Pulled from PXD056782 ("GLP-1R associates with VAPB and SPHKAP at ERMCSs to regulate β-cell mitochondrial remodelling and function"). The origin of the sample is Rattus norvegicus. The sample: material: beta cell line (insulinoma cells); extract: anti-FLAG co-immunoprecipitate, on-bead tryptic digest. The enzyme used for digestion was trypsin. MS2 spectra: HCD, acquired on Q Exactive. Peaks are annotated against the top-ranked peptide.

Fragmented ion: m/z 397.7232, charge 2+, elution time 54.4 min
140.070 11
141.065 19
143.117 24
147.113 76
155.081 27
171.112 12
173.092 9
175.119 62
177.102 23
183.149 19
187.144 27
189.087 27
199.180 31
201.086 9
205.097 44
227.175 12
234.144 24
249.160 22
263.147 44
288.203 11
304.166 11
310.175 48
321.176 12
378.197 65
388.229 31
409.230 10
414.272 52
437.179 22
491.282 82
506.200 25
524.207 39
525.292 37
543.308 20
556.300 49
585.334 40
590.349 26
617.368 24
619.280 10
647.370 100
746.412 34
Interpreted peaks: 147.113: y1 +K, 234.144: y2 +S, 321.176: y3 +S, 378.197: y4 +G, 491.282: y5 +L, 590.349: y6 +V, 647.370: y7 +G, 205.097: b2 +FG, 304.166: b3 +V, 177.102: a2
Plausible peptides:
#1 FGVLGSSK, 0.99
Calculated monoisotopic mass: 793.4334 Da; Precursor error: -2.0 ppm; Bonds covered: 7 of 7; Protein's organism: Rattus norvegicus; Precursor neutral mass: 793.432 Da; Residues the ladder does not order: none